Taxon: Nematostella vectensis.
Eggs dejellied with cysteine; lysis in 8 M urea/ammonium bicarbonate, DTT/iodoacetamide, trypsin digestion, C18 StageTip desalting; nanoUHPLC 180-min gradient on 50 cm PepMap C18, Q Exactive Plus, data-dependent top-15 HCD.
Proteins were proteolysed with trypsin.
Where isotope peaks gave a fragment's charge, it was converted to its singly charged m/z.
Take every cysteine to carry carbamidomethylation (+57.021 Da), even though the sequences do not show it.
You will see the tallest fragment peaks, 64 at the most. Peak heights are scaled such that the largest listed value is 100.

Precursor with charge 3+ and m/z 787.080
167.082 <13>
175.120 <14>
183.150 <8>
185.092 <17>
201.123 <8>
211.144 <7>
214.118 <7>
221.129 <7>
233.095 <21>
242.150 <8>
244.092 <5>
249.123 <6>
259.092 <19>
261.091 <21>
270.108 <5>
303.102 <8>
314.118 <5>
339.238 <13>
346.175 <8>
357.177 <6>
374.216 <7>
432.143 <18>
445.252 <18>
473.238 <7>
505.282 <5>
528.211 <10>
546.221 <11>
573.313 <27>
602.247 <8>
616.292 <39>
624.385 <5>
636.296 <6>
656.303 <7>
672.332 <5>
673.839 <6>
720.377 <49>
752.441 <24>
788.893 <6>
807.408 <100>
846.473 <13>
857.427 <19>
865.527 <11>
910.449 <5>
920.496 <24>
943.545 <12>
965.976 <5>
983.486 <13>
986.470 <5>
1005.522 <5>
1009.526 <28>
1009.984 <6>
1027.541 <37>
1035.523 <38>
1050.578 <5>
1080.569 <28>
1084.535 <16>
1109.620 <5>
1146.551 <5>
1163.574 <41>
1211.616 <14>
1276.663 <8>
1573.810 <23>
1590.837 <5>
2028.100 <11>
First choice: EMAPLKVWQLQDLSFQAAQR
Posterior probability: 0.99
Alternative assignments: none close
Formula: C106H167N29O30S | Theoretical neutral mass: 2358.2154 Da | Explained intensity: 52% | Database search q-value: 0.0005
Fragment ions:
y7: 807.408
y6: 720.377
y10: 1163.574
y9: 1035.523
y5: 573.313
y8: 920.496
PLKVWQ internal: 752.441
b2: 261.091
a2: 233.095
y4: 445.252
b19-NH3^2: 1084.535
y1: 175.120
PLK internal: 339.238
y17: 2028.100
y11: 1276.663
QL internal: 242.150
PL-CO internal: 183.150
LS internal: 201.123
PL internal: 211.144
y3: 374.216
LQD internal: 357.177
PLKVW internal: 624.385
y10-NH3: 1146.551
b3-H2O: 314.118
QD internal: 244.092